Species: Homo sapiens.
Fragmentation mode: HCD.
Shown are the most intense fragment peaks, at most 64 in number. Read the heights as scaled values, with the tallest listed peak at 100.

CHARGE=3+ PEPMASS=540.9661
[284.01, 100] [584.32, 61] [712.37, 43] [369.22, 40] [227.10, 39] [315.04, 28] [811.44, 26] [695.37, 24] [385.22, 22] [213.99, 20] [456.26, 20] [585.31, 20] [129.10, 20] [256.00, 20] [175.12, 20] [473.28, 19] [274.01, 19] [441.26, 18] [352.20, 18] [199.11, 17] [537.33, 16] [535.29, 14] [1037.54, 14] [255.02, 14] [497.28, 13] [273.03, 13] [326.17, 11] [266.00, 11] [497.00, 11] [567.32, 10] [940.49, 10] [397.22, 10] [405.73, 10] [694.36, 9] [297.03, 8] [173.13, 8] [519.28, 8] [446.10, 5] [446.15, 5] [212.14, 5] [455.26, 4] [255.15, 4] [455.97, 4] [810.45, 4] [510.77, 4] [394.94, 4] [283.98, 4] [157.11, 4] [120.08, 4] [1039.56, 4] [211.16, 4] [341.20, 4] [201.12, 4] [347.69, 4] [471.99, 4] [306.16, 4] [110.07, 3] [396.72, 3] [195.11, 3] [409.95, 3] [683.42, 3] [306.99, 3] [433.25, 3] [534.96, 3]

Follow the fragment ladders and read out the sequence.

Precursor neutral mass is 1619.876 Da (m/z 540.9661, charge state 3+).

y series from the C-terminal end, starting value H2O + H+ (19.018):
y1 175.12: +156.10 = R
y3 369.22: +194.10 = a gap, perhaps G + H, or P + P
y4 497.28: +128.06 = Q
y5 584.32: +87.04 = S
y6 712.37: +128.05 = Q
y7 811.44: +99.07 = V
y8 940.49: +129.05 = E
y9 1037.54: +97.05 = P
From the end of the y ladder to the whole peptide (MH+): 583.34 = a stretch of undetermined residues

From the N-terminus, the b series, with one proton (1.007) as its origin:
b? 385.22: +384.21 = a stretch of undetermined residues
b? 456.26: +71.04 = A
b? 810.45: +354.19 = a stretch of undetermined residues

From b 456.26, y 1037.54 and the neutral mass: 128.09 = K

Reading, N- to C-terminus: (384.21 Da)AKPEVQSQ(194.10 Da)R (unresolved stretches are given as masses).

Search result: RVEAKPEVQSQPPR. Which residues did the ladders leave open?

The gap of 384.21 is RVE, calculated 384.212.
The gap of 194.10 is PP, calculated 194.106.
Total: 1619.874 Da calculated, 1619.876 Da from the precursor.

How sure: 99%
Marked peaks: 120.08 b2-NH3++, 157.11 y1-H2O, 175.12 y1, 195.11 internal PP, 199.11 internal PE-CO, 227.10 internal PE, 255.15 y2-NH3, 326.17 internal PEV, 341.20 b6++, 347.69 y6-H2O++, 352.20 y3-NH3, 369.22 y3, 385.22 b3, 396.72 b7-H2O++, 397.22 y7-H2O++, 405.73 b7++, 455.26 b8++, 456.26 b4, 497.28 y4, 510.77 b9-NH3++, 519.28 y9++, 534.96 precursor-H2O+++, 535.29 precursor-NH3+++, 567.32 b5-NH3, 584.32 y5, 694.36 y6-H2O, 712.37 y6, 810.45 b7, 811.44 y7, 940.49 y8, 1037.54 y9